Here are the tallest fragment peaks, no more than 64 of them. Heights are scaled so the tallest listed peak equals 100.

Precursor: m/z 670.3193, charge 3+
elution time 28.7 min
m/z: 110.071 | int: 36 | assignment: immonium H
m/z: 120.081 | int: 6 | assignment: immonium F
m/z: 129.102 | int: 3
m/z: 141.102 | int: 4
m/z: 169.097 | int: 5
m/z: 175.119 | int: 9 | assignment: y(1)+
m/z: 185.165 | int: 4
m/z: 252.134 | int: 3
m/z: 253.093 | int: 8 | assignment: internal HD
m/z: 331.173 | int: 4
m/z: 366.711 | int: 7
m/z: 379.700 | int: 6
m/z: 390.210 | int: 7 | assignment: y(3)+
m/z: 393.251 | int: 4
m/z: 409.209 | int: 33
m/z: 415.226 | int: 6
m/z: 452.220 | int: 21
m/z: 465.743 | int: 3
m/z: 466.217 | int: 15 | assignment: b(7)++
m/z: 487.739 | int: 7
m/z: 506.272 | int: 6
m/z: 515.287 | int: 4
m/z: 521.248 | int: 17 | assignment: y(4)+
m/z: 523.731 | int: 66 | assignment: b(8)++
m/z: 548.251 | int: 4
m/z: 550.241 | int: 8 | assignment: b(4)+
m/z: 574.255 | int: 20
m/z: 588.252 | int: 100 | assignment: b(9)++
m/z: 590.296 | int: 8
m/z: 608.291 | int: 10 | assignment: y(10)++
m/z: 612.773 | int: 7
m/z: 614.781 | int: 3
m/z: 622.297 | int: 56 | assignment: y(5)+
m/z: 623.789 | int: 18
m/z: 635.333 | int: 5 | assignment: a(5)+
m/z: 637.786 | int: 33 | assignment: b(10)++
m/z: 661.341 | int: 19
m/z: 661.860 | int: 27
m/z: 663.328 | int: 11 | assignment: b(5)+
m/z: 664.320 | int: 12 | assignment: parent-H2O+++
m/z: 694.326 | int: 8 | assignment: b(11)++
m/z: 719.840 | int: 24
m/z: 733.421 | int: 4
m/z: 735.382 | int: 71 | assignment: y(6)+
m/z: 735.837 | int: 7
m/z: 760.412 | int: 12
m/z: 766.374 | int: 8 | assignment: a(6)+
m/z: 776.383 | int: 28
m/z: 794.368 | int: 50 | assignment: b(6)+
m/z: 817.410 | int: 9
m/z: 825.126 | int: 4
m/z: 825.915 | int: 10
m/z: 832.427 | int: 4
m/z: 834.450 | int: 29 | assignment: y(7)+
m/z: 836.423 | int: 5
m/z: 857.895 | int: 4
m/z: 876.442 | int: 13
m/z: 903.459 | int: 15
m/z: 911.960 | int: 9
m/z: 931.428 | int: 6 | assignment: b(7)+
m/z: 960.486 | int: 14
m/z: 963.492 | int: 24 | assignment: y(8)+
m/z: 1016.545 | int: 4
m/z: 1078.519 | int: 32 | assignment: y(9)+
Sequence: FMRDIMHDEVLTMSQR (very high, 98%)
PTMs: none
Monoisotopic mass: 2007.9329 Da
Mass error: +1.6 ppm
Share of listed intensity explained: 62%
Bond coverage: 11 of 15
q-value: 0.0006
Protein's organism: Akkermansia muciniphila
Measured neutral mass: 2007.936 Da

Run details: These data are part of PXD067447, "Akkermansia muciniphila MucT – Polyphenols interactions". This sample is of Akkermansia muciniphila ATCC BAA-835 origin. Recorded for this sample: strain: MucT (ATCC BAA-835); material: cells; medium: basal medium; treatment: vehicle control; time: 12 h. Proteins were subjected to digestion with trypsin. Acquisition details: instrument Orbitrap Exploris 480, fragmentation HCD.